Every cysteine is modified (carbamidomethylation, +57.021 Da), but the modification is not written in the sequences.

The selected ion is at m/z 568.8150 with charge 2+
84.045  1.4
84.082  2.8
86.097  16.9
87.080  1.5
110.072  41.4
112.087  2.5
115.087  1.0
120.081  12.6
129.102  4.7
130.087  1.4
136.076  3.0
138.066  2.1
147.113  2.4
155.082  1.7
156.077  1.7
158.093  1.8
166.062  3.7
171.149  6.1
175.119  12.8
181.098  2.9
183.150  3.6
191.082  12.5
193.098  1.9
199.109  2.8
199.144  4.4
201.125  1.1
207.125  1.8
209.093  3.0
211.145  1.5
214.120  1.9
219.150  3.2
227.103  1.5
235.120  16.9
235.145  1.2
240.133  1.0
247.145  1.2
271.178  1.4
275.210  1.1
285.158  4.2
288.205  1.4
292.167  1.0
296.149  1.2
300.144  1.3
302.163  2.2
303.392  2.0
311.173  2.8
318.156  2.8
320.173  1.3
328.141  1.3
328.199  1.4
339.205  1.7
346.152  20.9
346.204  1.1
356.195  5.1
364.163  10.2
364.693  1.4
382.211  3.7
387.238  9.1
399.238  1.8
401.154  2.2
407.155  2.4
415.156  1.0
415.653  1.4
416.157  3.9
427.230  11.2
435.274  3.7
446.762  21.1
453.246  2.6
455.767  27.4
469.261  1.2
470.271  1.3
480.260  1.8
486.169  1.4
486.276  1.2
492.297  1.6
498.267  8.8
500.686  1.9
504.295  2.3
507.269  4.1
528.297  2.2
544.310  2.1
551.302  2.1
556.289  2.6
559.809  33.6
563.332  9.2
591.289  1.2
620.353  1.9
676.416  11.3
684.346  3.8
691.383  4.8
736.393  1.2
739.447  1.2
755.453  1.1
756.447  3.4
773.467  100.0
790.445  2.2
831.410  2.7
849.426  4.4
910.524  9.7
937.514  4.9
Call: EPHPLQFLR
Confidence in the match: 99%
Calculated monoisotopic mass: 1135.6138 Da; Share of listed intensity explained: 66%; Backbone bonds with an ion: 8 of 8; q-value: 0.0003; Species: Homo sapiens; Observed mass: 1135.615 Da
Marked peaks: 175.119 is y1, 288.205 is y2, 435.274 is y3, 563.332 is y4, 676.416 is y5, 773.467 is y6, 387.238 is y6(2+), 910.524 is y7, 455.767 is y7(2+), 504.295 is y8(2+), 227.103 is b2, 364.163 is b3, 849.426 is b7, 158.093 is y1-NH3, 271.178 is y2-NH3, 756.447 is y6-NH3, 209.093 is b2-H2O, 346.152 is b3-H2O, 556.289 is b5-H2O, 684.346 is b6-H2O, 831.410 is b7-H2O, 199.109 is a2, 559.809 is precursor-H2O(2+), 183.150 is int(PL-CO), 207.125 is int(PH-CO), 211.145 is int(PL), 235.120 is int(PH), 339.205 is int(PLQ), 486.276 is int(PLQF), 84.045 is Imm-E-H2O, 86.097 is Imm-L/I, 110.072 is Imm-H, 112.087 is Imm-R-NH3, 120.081 is Imm-F

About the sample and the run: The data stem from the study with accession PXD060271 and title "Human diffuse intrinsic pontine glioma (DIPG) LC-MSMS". The material is from Homo sapiens. The digestion used trypsin. Instrument and fragmentation method: Q Exactive HF, HCD.